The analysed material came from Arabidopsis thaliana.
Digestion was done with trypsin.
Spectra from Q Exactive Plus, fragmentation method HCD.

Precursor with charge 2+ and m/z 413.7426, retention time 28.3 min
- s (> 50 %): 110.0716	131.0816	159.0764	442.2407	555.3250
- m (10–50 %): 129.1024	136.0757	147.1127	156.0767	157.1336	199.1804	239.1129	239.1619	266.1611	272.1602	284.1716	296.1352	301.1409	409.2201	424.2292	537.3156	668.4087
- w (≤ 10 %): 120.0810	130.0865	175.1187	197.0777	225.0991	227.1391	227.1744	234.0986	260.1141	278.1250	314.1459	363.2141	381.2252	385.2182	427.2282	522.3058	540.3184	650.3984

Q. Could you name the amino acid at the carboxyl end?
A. Residue: lysine (K).

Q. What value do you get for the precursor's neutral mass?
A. Evaluating 2 × (m/z − 1.00728) gives 825.471 Da.

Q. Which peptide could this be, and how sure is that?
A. SALLGTHK (99%)

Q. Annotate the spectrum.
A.
m/z 110.07: immonium H
m/z 129.10: y1-H2O
m/z 130.09: y1-NH3
m/z 131.08: a2
m/z 147.11: y1
m/z 159.08: b2
m/z 199.18: internal-LL-CO
m/z 227.17: internal-LL
m/z 239.11: internal-TH
m/z 266.16: y2-H2O
m/z 272.16: b3
m/z 278.13: internal-GTH-H2O
m/z 284.17: y2
m/z 296.14: internal-GTH
m/z 385.22: y3
m/z 409.22: internal-LGTH
m/z 424.23: y4-H2O
m/z 442.24: y4
m/z 537.32: y5-H2O
m/z 555.33: y5
m/z 650.40: y6-H2O
m/z 668.41: y6